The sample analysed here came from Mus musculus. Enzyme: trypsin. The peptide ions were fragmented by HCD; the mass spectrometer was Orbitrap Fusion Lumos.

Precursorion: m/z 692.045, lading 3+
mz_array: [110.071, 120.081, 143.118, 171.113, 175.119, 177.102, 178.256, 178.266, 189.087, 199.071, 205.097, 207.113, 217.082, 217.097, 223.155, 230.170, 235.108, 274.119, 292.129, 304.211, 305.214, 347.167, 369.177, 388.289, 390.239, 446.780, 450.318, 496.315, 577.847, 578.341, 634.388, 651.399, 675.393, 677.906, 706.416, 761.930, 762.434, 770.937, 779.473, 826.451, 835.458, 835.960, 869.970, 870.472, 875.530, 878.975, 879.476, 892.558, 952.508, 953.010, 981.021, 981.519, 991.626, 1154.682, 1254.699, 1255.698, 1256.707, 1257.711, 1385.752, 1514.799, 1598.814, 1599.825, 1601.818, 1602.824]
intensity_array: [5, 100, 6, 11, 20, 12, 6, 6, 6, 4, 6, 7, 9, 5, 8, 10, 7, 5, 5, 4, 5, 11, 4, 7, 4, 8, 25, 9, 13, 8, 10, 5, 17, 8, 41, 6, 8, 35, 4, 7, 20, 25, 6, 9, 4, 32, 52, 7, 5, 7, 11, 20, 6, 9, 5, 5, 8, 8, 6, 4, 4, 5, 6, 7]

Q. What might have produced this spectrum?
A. LGFSEEGSLYVLK[TMTpro]GDR [99%]

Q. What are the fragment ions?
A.
immonium F	120.081
a2	143.118
b2	171.113
y1	175.119
int GF-CO	177.102
int SE-CO	189.087
int SE-H2O	199.071
int GF	205.097
int FS-CO	207.113
int SE	217.082
int FS-H2O	217.097
int FS	235.108
int GFS-H2O	274.119
int GFS	292.129
tag ion	305.214
y3	347.167
y4^2+	390.239
y5^2+	446.780
y6^2+	496.315
y7^2+	577.847
y8^2+	634.388
y9^2+	677.906
y10^2+	706.416
y11-H2O^2+	761.930
y11-H2O^2+ isotope	762.434
y11^2+	770.937
y4	779.473
y12-H2O^2+	826.451
y12^2+	835.458
y12^2+ isotope	835.960
y13-H2O^2+	869.970
y13-H2O^2+ isotope	870.472
y5-NH3	875.530
y13^2+	878.975
y13^2+ isotope	879.476
y5	892.558
y14^2+	952.508
y14^2+ isotope	953.010
y15^2+	981.021
y15^2+ isotope	981.519
y6	991.626
y7	1154.682

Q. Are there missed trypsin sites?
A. Number missed: 1, directly after K13.